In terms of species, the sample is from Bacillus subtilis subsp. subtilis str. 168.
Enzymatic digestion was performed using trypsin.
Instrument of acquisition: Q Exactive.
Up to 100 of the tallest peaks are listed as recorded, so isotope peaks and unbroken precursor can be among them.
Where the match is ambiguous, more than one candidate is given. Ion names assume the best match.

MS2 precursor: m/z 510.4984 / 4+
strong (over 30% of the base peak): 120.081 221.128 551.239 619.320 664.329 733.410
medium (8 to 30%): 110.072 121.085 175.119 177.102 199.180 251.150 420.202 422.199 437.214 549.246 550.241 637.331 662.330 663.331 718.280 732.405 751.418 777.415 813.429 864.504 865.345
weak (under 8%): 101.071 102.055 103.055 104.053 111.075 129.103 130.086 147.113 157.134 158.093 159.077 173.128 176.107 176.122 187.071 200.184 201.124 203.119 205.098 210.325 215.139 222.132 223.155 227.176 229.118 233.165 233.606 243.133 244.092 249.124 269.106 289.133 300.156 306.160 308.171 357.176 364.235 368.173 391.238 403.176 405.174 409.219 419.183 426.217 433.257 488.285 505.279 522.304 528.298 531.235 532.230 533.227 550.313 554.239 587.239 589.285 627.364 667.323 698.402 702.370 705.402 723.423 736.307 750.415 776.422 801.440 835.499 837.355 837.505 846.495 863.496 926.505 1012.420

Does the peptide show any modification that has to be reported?
None.

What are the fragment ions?
147.113 -> y(1) | 391.238 -> y(3) | 528.298 -> y(4) | 627.364 -> y(5) | 698.402 -> y(6) | 813.429 -> y(7) | 926.505 -> y(8) | 249.124 -> b(2) | 129.103 -> y(1)-H2O | 130.086 -> y(1)-NH3 | 221.128 -> a(2) | 300.156 -> IDA internal | 308.171 -> AVH internal | 368.173 -> VHM internal | 102.055 -> immonium E | 104.053 -> immonium M | 110.072 -> immonium H | 120.081 -> immonium F | 111.075 -> immonium H isotope | 121.085 -> immonium F isotope | 222.132 -> a(2) isotope

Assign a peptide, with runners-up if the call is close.
1. TFEERGDMFIDAVHMLK (prob. 99%)

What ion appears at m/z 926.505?
You are looking at y(8) at m/z 926.505, which corresponds to the last 8 residues (IDAVHMLK), charge 1+.